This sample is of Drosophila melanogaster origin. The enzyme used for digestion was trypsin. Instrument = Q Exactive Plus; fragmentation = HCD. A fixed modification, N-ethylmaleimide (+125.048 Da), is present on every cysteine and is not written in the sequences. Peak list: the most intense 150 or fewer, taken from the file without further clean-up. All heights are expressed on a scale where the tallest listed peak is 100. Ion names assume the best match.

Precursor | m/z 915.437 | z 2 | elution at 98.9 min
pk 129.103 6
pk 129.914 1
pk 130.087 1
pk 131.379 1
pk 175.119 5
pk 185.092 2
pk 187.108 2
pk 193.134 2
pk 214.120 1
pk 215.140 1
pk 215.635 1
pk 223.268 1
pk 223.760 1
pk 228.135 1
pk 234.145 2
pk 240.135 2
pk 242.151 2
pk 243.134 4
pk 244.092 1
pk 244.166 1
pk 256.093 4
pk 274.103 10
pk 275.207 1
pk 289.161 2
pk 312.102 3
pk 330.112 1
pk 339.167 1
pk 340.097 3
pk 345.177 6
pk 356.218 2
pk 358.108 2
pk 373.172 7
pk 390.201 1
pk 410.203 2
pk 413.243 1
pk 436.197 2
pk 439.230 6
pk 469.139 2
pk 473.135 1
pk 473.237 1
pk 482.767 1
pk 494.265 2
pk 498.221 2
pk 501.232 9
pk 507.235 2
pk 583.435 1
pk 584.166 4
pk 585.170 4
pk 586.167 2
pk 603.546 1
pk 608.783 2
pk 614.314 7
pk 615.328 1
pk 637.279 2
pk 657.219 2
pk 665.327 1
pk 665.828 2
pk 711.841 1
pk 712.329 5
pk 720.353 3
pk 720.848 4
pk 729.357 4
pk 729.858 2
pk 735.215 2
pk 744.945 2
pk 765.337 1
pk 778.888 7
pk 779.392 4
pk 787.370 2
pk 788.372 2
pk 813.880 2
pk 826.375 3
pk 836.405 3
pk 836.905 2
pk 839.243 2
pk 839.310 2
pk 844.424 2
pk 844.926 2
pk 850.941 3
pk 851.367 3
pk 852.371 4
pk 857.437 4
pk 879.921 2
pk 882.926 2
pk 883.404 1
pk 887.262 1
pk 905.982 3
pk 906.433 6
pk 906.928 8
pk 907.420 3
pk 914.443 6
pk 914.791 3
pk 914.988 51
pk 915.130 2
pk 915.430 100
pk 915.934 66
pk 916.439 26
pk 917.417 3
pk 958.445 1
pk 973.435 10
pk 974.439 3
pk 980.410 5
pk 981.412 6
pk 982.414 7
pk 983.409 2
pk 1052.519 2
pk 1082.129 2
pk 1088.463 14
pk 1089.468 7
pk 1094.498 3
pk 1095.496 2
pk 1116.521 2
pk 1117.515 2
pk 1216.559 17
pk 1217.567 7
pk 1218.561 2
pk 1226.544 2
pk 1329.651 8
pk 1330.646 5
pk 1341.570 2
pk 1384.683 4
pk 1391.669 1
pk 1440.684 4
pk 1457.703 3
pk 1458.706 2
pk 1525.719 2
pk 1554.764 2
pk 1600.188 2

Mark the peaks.
175.119 is y1, 439.230 is y3, 712.329 is y6, 826.375 is y7, 973.435 is y8, 1088.463 is y9, 1216.559 is y10, 608.783 is y10^2, 1329.651 is y11, 665.327 is y11^2, 1457.703 is y12, 729.357 is y12^2, 778.888 is y13^2, 836.405 is y14^2, 879.921 is y15^2, 274.103 is b3, 373.172 is b4, 501.232 is b5, 614.314 is b6, 857.437 is b8, 1440.684 is y12-NH3, 720.353 is y12-H2O^2, 720.848 is y12-NH3^2, 256.093 is b3-H2O, 345.177 is a4, 473.237 is a5, 906.433 is prec-H2O^2, 906.928 is prec-NH3^2, 228.135 is internal VQ, 242.151 is internal QI, 665.828 is y11^2 iso1, 729.858 is y12^2 iso1, 779.392 is y13^2 iso1, 836.905 is y14^2 iso1, 974.439 is y8 iso1, 1089.468 is y9 iso1, 1217.567 is y10 iso1, 1218.561 is y10 iso2, 1330.646 is y11 iso1, 1458.706 is y12 iso1

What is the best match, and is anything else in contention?
ASDVQIKDFNGTDYTR [confident]

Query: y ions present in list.
y1, y3, y6, y7, y8, y9, y10, y11, y12, y13, y14 and y15.

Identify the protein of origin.
DNA topoisomerase 2 (Top2, P15348), residues 182 to 197.

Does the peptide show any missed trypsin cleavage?
The number of missed sites is 1: after K7.

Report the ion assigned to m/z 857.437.
Assignment for m/z 857.437: b8, i.e. the first 8 residues (ASDVQIKD), charge 1+.